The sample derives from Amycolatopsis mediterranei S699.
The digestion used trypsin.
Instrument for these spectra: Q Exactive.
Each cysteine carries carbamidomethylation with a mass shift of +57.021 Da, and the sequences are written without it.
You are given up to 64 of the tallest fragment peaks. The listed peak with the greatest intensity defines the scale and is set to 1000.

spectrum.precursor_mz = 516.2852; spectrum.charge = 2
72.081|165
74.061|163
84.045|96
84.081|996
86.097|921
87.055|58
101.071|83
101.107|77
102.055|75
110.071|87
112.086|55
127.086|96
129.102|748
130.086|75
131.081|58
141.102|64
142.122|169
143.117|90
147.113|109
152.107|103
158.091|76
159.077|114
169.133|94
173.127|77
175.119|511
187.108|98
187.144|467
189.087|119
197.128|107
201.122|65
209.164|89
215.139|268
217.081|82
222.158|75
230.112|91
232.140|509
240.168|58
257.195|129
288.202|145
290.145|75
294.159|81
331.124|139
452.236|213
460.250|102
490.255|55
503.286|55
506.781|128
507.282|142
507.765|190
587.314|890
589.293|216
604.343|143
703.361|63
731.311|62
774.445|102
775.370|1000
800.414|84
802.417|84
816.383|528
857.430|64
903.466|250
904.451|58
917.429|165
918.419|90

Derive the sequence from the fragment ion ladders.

The precursor ion at m/z 516.2852 carries charge 2+, so its neutral mass is 1030.556 Da.

Beginning at water plus a proton (19.018), read the y ions from the C-terminus:
y1 175.119: +156.101 = R
y2 232.140: +57.021 = G
y4 460.250: +228.110 = tentatively D + L/I, or E + V, or M + P, order unknown
y5 589.293: +129.043 = E
y6 775.370: +186.077 = W
y7 903.466: +128.096 = K
Delta (MH+ - last y): 128.10 = K

Result: KKWE[228.110 Da]GR, incomplete where a mass is shown.

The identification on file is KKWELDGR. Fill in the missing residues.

228.110 = LD (calculated 228.111)
Calculated mass 1030.556 Da; observed 1030.556 Da.

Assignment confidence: 99%
Labelled peaks:
775.370	y6
84.081	imm. K-NH3
86.097	imm. L/I
175.119	y1
232.140	y2
903.466	y7
589.293	y5
452.236	y7^2
507.765	p-NH3^2
507.282	p-H2O^2
257.195	b2
460.250	y4
84.045	imm. E-H2O
101.107	a1
158.091	y1-NH3
102.055	imm. E
240.168	b2-NH3
112.086	imm. R-NH3